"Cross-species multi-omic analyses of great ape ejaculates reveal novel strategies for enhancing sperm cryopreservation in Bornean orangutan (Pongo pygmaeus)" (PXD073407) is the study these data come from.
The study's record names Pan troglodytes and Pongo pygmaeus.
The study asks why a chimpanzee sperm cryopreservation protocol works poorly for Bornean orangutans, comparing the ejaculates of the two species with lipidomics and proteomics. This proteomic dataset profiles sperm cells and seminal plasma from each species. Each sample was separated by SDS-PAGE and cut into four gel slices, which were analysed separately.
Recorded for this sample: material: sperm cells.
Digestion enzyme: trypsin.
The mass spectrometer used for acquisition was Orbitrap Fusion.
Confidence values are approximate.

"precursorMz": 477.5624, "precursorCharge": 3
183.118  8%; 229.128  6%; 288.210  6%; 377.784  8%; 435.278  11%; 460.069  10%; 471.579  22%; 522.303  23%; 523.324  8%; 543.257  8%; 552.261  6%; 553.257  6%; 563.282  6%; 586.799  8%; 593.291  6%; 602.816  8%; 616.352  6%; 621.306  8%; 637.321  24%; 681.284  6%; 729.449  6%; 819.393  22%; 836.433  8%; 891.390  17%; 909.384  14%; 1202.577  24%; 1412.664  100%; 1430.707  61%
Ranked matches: {"EVVSDLIDSFLR + a calcium ion in place of two protons (+37.947 Da) (site open)": "90%"}
Protein's organism: Pan troglodytes
Identified fragments:
183.118  8% (none); 229.128  6% (none); 288.210  6% (none); 377.784  8% (none); 435.278  11% (y3); 460.069  10% (none); 471.579  22% (none); 522.303  23% (y4); 523.324  8% (none); 543.257  8% (y9-H2O++); 552.261  6% (y9++); 553.257  6% (none); 563.282  6% (none); 586.799  8% (none); 593.291  6% (none); 602.816  8% (none); 616.352  6% (none); 621.306  8% (none); 637.321  24% (y5); 681.284  6% (b6); 729.449  6% (none); 819.393  22% (none); 836.433  8% (none); 891.390  17% (b8-H2O); 909.384  14% (b8); 1202.577  24% (y10); 1412.664  100% (none); 1430.707  61% (none)